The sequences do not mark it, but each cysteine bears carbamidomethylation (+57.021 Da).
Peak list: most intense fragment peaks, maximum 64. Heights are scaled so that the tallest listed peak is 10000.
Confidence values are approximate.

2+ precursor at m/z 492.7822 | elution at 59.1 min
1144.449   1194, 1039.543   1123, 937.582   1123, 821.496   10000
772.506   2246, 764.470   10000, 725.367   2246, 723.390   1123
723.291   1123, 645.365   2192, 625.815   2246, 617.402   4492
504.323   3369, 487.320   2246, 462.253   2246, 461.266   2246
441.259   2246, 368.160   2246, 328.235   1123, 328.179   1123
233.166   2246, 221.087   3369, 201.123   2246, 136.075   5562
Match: YGFLLLMK (0.45) or YGFLLMLK (0.40) or none of these (0.15)
More than one sequence is compatible with the scan.
Peak labels for the leading candidate:
m/z 504.323: y4
m/z 617.402: y5
m/z 764.470: y6
m/z 821.496: y7
m/z 221.087: b2
m/z 368.160: b3
m/z 487.320: int. FLLL
m/z 136.075: imm. Y

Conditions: Proteins were cut into peptides with trypsin.